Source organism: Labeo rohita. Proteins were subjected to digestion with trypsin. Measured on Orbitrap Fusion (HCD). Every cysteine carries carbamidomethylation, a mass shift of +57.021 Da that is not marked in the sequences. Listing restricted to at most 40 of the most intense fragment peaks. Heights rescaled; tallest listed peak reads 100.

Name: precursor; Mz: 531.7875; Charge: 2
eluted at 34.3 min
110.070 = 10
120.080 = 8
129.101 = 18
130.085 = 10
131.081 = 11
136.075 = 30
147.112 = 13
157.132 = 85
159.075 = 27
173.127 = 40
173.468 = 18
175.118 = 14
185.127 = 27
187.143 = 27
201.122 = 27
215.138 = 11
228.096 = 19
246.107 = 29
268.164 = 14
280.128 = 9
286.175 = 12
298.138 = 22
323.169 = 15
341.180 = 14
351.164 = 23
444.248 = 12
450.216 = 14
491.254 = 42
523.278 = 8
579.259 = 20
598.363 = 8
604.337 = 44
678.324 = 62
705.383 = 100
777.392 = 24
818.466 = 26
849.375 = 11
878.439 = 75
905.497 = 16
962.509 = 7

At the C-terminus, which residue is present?
K = lysine.

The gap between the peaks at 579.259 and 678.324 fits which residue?
Between the peaks lies a gap of 99.065, matching valine (V), for which the residue mass is 99.068.

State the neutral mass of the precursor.
Neutral mass: 1061.560 Da; formula: (m/z − 1.00728) × 2.

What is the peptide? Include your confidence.
AITVVESTDK
ID confidence: secure, 99%

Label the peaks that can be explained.
ion	m/z
y1	147.112
y4	450.216
y5	579.259
y6	678.324
y7	777.392
y8	878.439
b2	185.127
b3	286.175
y1-H2O	129.101
y1-NH3	130.085
b3-H2O	268.164
a2	157.132
Looks chimeric with: TGSLTITNTR (2+), giving b2 159.075, y1 175.118, b3 246.107, y4 491.254, y5 604.337, y6 705.383, y7 818.466, y8 905.497